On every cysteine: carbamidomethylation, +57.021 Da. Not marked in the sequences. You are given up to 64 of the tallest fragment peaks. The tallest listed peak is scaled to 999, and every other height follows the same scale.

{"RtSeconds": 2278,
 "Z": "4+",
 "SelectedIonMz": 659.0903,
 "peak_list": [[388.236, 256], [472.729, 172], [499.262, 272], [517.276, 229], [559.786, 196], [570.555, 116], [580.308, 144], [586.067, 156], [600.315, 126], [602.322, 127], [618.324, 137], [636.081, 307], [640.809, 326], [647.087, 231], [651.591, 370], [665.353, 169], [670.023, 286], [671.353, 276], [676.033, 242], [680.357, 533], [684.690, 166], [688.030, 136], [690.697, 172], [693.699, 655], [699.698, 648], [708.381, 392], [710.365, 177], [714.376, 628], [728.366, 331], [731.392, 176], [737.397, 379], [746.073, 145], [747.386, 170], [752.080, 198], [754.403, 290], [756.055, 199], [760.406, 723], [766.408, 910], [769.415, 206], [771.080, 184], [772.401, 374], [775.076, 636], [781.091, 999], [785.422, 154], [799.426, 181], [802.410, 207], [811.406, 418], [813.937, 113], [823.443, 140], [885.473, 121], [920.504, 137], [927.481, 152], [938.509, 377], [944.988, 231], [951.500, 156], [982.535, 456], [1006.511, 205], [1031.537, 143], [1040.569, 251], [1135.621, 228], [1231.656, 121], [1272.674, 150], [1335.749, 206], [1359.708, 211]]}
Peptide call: DFSLALKDRFYIQPLSPTEAAAR, carrying an aluminium ion in place of three protons (+23.958 Da) at an undetermined site
Confidence: 0.40
Precursor neutral mass: 2632.332 Da
Peak annotations:
m/z 388.24: y4
m/z 499.26: y5-H2O
m/z 517.28: y5
m/z 600.32: y6-H2O
m/z 618.32: y6
m/z 802.41: y8
m/z 811.41: b13++

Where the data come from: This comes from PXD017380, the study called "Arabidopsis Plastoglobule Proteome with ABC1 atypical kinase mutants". Sample origin: Arabidopsis thaliana. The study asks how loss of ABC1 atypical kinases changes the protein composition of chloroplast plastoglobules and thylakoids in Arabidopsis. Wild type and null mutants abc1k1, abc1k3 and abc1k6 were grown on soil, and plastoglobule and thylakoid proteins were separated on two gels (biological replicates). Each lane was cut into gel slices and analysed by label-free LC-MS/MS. Sample conditions: strain: Col-0; time: 2.5 weeks growth; medium: soil, 16 hour photoperiod. The enzyme used for digestion was trypsin. MS instrument: Q Exactive.